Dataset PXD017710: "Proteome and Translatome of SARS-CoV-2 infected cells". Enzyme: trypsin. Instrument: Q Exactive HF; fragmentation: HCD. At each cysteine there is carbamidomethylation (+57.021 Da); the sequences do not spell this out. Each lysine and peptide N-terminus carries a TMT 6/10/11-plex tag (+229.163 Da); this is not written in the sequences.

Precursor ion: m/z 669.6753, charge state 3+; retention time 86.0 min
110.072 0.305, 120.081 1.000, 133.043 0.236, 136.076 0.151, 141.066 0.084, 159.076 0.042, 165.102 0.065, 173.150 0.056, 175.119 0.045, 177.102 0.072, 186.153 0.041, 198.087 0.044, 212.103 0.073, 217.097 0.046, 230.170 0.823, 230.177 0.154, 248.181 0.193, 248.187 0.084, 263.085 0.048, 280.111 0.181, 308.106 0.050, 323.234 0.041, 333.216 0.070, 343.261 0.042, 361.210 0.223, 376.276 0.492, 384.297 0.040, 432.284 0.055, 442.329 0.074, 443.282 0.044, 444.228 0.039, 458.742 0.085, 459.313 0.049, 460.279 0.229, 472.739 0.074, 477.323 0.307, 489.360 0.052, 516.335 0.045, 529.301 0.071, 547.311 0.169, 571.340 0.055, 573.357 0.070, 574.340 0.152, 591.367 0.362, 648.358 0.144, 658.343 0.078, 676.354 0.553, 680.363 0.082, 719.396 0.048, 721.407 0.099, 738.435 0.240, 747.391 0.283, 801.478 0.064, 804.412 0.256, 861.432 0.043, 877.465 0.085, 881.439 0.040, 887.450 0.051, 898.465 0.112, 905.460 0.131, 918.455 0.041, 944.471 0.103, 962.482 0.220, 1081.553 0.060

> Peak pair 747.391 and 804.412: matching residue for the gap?
The interval measures 57.021 and matches glycine (G), residue mass 57.021.

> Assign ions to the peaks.
- imm(F), 120.08
- imm(C(cam)), 133.04
- internal GT-H2O, 141.07
- internal GT, 159.08
- tag ion, 230.17
- internal FC-CO, 280.11
- internal FC, 308.11
- a1, 333.22
- b1, 361.21
- y1, 376.28
- a2, 432.28
- y2-H2O, 459.31
- b2, 460.28
- y2, 477.32
- b3-H2O, 529.30
- b3, 547.31
- y3-H2O, 573.36
- y3-NH3, 574.34
- y3, 591.37
- a4, 648.36
- b4-H2O, 658.34
- b4, 676.35
- a5, 719.40
- y4-NH3, 721.41
- y4, 738.44
- b5, 747.39
- b6, 804.41
- a7, 877.47
- y5-NH3, 881.44
- b7-H2O, 887.45
- y5, 898.47
- b7, 905.46
- b8-H2O, 944.47
- b8, 962.48

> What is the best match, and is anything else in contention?
- MVSEAGTGFCFNTK 0.99

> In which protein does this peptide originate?
Large ribosomal subunit protein bL33m (MRPL33, O75394), residues 20 to 33.

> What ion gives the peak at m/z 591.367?
At m/z 591.367 the ion is y3, which denotes the last 3 residues (NTK), charge 1+.

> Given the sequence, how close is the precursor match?
From the calculated m/z, 669.6742, an error of +1.7 ppm follows.

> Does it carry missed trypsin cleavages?
Count: 0.